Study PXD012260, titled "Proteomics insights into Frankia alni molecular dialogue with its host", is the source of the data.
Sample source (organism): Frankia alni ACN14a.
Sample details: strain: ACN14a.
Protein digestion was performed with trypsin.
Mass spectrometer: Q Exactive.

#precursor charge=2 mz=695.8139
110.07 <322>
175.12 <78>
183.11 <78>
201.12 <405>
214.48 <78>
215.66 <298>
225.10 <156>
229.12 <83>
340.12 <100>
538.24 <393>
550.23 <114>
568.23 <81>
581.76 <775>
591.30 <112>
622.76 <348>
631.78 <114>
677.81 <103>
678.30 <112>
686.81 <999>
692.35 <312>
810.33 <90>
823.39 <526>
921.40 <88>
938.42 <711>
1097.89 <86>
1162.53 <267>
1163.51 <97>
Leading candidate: EVSHDMTC(cam)QRK
Confidence in the match: 99%
Also possible: nothing close
Modified residues: carbamidomethylation on C8
Formula: C54H91N19O20S2
Precursor mass error: +0.2 ppm
Bond coverage: 7 of 10
Source protein: Pup--protein ligase (pafA, Q0RLT2)
Species: Frankia alni
Neutral mass: 1389.613 Da
Labelled peaks:
- 110.07: immonium H
- 201.12: a2
- 225.10: internal SH
- 229.12: b2
- 340.12: internal SHD
- 538.24: y8++
- 550.23: b5-H2O
- 568.23: b5
- 581.76: y9++
- 591.30: y4
- 622.76: b10++
- 686.81: parent-H2O++
- 692.35: y5
- 823.39: y6
- 921.40: y7-NH3
- 938.42: y7
- 1162.53: y9